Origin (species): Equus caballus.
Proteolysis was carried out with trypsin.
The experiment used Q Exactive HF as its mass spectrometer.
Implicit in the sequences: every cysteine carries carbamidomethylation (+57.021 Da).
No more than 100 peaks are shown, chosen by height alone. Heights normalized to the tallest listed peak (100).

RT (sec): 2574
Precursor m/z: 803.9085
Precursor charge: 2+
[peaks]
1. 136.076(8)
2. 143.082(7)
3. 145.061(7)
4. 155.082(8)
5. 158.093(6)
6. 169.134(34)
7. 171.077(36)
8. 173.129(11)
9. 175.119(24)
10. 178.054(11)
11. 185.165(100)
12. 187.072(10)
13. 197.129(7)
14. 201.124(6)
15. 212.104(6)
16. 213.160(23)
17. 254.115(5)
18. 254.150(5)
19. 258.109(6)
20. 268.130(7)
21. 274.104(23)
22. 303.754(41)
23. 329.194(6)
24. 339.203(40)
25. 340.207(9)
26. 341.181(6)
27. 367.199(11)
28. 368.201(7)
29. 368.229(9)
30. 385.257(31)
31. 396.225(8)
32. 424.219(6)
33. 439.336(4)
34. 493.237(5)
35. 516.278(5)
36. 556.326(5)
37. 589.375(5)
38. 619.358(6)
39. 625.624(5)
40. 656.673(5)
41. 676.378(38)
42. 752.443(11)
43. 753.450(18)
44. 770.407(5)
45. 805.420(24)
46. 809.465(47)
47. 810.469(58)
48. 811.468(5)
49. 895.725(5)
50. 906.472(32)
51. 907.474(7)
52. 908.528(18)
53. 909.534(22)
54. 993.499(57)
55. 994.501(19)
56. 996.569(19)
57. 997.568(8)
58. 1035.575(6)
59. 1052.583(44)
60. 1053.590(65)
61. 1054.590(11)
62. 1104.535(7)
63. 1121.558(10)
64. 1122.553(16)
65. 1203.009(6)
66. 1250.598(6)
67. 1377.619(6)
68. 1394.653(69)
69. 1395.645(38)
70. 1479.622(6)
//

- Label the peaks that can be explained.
  175.119 y1+, 385.257 y3+, 619.358 y5+, 676.378 y6+, 906.472 y8+, 993.499 y9+, 1121.558 y10+, 1250.598 y11+, 1394.653 y13+, 213.160 b2+, 158.093 y1-NH3+, 368.229 y3-NH3+, 1104.535 y10-NH3+, 1377.619 y13-NH3+, 339.203 b4-H2O+, 185.165 a2+, 145.061 int(SG), 173.129 int(IS-CO), 187.072 int(GE), 201.124 int(IS), 258.109 int(EQ), 274.104 int(SGE), 340.207 b4-H2O+ M+1, 907.474 y8+ M+1, 994.501 y9+ M+1, 1395.645 y13+ M+1

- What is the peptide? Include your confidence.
  1. VISGEQSTEGSFPLR: confident

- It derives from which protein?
  Latent-transforming growth factor beta-binding protein 1 (LTBP1, F6W6E8), residues 315 to 329.

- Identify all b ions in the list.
  b2.

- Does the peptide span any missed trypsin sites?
  Missed sites: 0.

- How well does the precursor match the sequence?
  A theoretical m/z of 803.9072 puts the error at +1.6 ppm.